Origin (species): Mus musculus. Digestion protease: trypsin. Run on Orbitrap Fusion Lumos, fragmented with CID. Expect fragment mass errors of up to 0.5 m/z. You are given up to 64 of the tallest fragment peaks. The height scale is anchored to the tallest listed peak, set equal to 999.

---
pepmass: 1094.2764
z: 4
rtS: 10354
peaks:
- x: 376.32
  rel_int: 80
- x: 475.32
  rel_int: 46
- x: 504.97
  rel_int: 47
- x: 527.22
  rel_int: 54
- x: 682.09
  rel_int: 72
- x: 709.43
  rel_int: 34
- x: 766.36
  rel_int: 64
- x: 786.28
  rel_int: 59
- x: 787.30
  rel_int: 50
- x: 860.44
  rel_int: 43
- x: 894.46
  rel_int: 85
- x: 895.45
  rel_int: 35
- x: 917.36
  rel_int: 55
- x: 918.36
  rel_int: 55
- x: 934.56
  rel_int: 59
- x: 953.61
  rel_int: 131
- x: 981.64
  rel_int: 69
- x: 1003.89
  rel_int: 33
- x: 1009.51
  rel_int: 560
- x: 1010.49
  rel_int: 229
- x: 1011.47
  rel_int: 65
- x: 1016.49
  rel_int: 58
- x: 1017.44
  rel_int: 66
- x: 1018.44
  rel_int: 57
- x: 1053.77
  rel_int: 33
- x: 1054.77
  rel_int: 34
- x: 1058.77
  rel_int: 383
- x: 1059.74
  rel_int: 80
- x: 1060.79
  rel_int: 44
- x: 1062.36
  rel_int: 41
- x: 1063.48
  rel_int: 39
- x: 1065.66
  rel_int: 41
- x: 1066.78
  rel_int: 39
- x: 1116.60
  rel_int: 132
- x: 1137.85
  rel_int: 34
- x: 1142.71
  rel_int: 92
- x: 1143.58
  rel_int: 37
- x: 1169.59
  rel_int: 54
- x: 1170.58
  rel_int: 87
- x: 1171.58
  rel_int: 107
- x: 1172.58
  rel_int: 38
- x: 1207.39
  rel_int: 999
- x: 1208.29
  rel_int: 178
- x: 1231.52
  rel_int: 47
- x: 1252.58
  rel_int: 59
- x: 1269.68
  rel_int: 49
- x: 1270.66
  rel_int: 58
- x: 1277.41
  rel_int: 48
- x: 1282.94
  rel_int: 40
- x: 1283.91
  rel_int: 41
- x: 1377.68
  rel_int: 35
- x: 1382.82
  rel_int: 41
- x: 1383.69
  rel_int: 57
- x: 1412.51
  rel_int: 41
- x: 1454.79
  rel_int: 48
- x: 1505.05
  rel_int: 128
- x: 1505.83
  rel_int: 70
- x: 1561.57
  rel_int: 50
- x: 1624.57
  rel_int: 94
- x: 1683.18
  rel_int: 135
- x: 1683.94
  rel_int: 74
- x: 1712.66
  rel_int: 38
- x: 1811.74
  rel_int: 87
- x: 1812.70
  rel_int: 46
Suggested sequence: (tmt)-REPGEPLPQEPMEGEPLPAEPPSEGGAIGSVPC(cam)PQPGEQP with an M+1 precursor (0.70) or (tmt)-REPGEPLPQ(deam)EPMEGEPLPAEPPSEGGAIGSVPC(cam)PQPGEQP (0.05)
Neutral mass: 4373.076 Da (M+1 peak)
Ion assignments for the leading candidate: b20²⁺ 1207.39 | y9 1009.51 | b17²⁺ 1058.77 | y9 isotope 1010.49 | b31²⁺ 1683.18 | b15²⁺ 953.61 | b27²⁺ 1505.05 | b30-H2O²⁺ 1624.57 | b19²⁺ 1142.71 | b33²⁺ 1811.74 | y8-H2O 894.46 | b10²⁺ 682.09 | y12 1252.58 | y5 527.22 | b7²⁺ 504.97 | b13²⁺ 860.44